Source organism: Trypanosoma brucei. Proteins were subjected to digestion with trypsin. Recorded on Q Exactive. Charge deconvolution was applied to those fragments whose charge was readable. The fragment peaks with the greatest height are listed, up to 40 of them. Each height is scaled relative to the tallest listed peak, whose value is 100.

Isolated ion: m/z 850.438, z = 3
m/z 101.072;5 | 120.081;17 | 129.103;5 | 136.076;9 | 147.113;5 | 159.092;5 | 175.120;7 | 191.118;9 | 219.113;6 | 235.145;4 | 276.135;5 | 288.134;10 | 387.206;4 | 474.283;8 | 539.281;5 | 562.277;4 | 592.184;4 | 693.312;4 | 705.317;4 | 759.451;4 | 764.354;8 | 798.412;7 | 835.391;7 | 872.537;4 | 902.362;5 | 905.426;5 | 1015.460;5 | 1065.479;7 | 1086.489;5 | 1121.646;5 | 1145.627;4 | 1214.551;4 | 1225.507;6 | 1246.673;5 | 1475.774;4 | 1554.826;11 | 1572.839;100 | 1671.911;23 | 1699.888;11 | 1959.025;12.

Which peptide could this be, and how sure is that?
AFGESVTWVPTQTSADLTAIGGGRK (99%)

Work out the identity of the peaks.
- imm(Q), 101.072
- imm(F), 120.081
- y1-H2O+, 129.103
- y1+, 147.113
- imm(W), 159.092
- a2+, 191.118
- b2+, 219.113
- b3+, 276.135
- internal TW, 288.134
- internal VTW, 387.206
- y5+, 474.283
- y8+, 759.451
- y9+, 872.537
- y12+, 1145.627
- y13+, 1246.673
- y15+, 1475.774
- y16-H2O+, 1554.826
- y16+, 1572.839
- y17+, 1671.911
- y19+, 1959.025

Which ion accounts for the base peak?
At m/z 1572.839 the ion is y16+, which denotes the last 16 residues (PTQTSADLTAIGGGRK), charge 1+.

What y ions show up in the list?
y1, y5, y8, y9, y12, y13, y15, y16, y17 and y19.

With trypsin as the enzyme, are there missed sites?
1, C-terminal to R24.

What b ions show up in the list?
b2 and b3.